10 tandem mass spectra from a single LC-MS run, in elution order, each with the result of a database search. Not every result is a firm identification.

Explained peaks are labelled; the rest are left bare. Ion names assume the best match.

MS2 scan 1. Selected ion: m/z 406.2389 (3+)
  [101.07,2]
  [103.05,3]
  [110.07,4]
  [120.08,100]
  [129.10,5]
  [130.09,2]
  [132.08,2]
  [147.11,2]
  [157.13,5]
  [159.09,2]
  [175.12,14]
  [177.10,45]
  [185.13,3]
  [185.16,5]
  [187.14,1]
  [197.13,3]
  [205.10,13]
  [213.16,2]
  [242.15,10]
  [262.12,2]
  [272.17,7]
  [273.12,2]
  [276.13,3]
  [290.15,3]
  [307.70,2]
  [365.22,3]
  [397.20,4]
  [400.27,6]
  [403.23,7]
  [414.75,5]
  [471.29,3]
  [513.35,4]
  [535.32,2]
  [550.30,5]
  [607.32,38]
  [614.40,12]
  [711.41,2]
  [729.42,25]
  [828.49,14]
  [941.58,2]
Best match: no reliable match

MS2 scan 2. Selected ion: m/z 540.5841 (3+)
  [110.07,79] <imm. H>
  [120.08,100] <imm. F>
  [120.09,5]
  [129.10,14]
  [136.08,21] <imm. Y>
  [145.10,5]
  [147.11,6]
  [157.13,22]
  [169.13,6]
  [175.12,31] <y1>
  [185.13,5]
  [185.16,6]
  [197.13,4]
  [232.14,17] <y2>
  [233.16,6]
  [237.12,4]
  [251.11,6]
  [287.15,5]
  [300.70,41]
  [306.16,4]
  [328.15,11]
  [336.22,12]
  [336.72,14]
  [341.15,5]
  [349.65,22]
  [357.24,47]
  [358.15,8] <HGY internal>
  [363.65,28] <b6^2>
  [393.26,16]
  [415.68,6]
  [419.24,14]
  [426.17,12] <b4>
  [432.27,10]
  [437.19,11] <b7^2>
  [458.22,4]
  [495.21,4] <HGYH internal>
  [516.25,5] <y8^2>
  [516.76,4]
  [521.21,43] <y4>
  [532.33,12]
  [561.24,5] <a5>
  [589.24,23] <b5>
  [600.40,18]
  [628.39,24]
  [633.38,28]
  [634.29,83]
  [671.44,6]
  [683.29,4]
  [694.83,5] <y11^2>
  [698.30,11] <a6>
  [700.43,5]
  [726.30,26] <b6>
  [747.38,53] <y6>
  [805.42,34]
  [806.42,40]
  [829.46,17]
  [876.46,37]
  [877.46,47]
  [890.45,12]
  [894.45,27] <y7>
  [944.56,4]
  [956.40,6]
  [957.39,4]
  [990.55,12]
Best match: [+43.0058]-STHGYHFILC[+57.0215]EGR
Confidence: 0.80

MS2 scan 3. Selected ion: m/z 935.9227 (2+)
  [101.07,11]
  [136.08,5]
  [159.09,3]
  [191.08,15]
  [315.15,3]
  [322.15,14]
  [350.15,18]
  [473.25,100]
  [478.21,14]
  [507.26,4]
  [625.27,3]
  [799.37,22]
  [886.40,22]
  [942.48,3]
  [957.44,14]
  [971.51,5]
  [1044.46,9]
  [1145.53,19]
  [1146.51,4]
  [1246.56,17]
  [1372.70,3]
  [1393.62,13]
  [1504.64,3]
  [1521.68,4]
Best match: no peptide assigned

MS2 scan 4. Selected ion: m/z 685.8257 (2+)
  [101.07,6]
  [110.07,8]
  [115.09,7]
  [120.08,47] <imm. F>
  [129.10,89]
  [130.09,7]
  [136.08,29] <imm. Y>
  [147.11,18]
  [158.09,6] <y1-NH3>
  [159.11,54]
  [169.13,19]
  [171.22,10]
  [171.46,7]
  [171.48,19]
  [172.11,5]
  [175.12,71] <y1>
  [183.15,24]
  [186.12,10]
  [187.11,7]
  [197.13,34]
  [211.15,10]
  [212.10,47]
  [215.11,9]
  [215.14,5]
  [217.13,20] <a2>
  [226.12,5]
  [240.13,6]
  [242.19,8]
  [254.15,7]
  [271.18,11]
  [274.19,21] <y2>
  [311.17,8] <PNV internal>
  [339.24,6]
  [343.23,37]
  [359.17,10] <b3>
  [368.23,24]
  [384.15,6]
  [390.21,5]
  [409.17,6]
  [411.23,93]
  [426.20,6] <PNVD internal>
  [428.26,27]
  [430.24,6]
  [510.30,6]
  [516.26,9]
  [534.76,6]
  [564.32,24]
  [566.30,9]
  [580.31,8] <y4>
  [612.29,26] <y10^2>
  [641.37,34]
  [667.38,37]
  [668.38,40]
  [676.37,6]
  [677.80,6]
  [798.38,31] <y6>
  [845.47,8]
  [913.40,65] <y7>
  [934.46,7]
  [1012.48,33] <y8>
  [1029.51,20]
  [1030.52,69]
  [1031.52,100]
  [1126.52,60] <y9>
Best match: FPNVDM[+15.9949]AYE[+14.0157]VR
Confidence: 0.85
Backbone bonds with an ion: 8 of 10

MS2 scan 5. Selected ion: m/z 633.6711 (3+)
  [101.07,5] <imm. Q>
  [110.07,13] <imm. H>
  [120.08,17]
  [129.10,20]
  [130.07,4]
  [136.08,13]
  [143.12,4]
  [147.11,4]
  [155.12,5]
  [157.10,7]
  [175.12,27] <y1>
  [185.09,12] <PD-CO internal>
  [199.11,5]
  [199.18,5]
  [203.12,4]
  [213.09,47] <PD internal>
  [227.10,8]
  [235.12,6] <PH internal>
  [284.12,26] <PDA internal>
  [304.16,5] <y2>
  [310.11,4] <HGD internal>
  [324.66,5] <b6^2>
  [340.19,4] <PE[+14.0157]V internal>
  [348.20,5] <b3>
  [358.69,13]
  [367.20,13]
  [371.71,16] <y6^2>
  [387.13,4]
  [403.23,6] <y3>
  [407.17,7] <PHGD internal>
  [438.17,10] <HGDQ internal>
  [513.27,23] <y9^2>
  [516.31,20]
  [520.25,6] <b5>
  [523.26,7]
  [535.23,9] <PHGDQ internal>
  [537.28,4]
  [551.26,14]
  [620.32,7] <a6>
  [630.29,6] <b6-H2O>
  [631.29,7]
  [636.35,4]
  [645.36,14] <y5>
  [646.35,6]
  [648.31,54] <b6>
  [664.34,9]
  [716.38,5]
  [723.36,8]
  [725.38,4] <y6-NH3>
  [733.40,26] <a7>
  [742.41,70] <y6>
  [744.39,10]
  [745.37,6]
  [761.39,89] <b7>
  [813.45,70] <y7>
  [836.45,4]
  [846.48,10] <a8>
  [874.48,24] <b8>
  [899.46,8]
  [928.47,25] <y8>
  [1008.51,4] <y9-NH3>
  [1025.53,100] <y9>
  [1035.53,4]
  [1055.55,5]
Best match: LPHGDQLLPDAPE[+14.0157]VVER
Confidence: 0.40
Alternative assignments: LPHGDQLLPDAPEVVE[+14.0157]R (prob. 0.05)
These differ only in where the modification sits.

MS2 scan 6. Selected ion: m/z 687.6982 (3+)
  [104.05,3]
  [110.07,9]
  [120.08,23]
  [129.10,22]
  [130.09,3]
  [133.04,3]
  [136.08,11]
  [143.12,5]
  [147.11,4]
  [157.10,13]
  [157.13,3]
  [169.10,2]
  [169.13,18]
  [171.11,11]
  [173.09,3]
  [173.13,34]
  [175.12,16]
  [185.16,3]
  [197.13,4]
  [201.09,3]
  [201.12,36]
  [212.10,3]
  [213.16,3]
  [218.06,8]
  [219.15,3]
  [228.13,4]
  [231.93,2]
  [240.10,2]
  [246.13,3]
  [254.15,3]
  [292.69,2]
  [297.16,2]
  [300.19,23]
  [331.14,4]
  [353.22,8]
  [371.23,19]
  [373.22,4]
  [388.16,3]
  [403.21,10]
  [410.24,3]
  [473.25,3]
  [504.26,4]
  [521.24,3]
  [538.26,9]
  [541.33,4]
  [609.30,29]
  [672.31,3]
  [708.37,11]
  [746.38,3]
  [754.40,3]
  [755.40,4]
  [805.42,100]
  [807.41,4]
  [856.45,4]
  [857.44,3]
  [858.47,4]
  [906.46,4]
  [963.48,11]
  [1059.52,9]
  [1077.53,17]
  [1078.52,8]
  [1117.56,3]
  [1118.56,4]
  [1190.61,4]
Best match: none found

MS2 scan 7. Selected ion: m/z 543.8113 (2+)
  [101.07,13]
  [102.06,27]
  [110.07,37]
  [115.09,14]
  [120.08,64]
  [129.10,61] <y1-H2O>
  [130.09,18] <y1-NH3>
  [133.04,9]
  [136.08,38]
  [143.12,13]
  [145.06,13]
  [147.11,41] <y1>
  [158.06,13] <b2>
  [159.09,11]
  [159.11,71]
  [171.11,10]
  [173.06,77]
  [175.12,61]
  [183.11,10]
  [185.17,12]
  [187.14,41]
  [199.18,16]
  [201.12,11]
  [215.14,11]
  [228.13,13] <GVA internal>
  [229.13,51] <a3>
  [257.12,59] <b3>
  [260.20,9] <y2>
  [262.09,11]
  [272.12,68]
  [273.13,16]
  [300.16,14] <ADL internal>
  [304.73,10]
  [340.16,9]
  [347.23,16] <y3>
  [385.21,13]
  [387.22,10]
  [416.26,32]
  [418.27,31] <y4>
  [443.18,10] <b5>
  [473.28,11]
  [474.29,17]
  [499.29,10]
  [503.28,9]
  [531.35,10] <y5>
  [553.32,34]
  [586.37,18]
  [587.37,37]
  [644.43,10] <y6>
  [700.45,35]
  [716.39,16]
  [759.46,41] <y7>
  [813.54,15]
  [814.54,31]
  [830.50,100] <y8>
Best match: [+43.0058]-GGVADLIASIK
Confidence: 0.85
Backbone bonds with an ion: 9 of 10

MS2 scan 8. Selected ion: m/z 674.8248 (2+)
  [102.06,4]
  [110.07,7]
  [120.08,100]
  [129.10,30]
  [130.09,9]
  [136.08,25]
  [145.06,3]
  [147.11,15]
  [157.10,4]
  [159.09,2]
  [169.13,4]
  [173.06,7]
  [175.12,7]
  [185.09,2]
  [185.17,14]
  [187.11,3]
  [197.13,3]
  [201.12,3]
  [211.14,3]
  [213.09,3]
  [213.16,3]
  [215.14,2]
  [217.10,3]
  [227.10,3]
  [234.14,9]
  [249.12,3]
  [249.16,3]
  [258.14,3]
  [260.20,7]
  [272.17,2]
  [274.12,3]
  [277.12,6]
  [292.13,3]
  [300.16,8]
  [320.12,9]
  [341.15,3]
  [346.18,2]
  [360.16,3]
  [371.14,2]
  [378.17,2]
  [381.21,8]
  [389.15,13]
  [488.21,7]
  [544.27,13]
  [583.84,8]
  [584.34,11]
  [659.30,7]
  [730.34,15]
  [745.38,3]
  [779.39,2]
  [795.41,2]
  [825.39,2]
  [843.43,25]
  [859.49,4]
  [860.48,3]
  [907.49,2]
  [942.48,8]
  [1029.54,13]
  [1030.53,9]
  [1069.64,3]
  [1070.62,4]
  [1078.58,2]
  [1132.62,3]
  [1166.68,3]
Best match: no peptide assigned

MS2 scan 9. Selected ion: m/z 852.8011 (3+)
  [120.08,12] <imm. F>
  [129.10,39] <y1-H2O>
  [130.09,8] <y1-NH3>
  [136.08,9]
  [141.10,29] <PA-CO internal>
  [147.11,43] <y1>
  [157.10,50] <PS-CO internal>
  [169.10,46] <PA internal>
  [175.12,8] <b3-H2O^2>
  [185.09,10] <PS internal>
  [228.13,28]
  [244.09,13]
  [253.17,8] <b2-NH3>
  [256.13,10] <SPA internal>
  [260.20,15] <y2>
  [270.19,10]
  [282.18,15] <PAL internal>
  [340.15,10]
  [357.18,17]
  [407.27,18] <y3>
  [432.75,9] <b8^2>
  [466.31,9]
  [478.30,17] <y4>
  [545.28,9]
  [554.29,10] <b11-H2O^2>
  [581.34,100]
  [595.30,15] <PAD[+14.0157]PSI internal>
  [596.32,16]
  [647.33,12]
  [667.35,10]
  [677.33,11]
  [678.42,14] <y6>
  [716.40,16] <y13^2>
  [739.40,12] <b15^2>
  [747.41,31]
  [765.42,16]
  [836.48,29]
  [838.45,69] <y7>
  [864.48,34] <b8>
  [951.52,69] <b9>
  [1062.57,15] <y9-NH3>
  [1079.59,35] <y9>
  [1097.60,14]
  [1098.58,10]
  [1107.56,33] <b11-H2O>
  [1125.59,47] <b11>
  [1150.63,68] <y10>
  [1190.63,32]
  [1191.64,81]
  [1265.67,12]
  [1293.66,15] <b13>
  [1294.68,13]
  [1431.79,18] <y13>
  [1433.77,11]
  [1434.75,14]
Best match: IRPAD[+14.0157]PSISSSPALAQLC[+57.0215]SLAFIK
Confidence: 0.75
Alternative assignments: IR[+14.0157]PADPSISSSPALAQLC[+57.0215]SLAFIK (prob. 0.10)
These differ only in where the modification sits.

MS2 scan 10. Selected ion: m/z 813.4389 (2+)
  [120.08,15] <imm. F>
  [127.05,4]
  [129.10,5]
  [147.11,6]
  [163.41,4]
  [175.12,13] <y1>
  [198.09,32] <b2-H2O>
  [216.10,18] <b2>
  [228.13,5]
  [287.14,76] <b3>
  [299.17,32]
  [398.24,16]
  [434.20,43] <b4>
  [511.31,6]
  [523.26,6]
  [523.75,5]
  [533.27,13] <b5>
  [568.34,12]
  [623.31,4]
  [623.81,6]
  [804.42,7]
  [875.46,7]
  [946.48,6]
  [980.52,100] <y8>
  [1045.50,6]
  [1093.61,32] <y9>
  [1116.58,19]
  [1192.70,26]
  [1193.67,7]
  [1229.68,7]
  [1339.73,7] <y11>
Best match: [+43.0058]-TAAFVLPMLSYITR
Confidence: 0.40

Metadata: Digestion was done with trypsin. Analysis was carried out on Q Exactive.